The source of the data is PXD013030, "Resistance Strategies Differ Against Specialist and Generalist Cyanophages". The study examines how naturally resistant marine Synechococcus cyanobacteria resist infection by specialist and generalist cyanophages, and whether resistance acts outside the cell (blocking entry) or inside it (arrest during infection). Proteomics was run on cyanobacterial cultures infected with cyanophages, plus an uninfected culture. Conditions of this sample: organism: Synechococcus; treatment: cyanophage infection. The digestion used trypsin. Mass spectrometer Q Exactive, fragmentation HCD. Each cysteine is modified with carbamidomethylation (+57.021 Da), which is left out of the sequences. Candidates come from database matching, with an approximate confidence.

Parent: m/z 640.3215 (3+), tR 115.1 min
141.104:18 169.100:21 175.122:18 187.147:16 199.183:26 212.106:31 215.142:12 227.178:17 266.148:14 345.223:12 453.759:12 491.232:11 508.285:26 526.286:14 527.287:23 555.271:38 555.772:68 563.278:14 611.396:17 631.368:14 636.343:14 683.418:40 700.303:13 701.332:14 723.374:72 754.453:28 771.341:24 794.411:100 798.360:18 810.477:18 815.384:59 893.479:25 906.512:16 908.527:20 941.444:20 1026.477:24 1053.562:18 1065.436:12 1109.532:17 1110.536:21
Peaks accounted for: y3+ (345.22), y4+ (508.29), b5-NH3+ (555.27), b10++ (563.28), y5+ (636.34), y6+ (723.37), y7+ (794.41), b7-NH3+ (798.36), b7+ (815.38), y8+ (893.48), b9+ (1026.48)
ID: KLNTDENPNVASQYGIR
Probability correct: 99%
Mods: none | Precursor mass error: -6.1 ppm | Share of listed intensity explained: 40% | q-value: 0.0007 | Neutral mass: 1917.943 Da | Specificity: one end was not made by the enzyme | Stretches of unproven order: K1-N7, P8-N9, G15-R17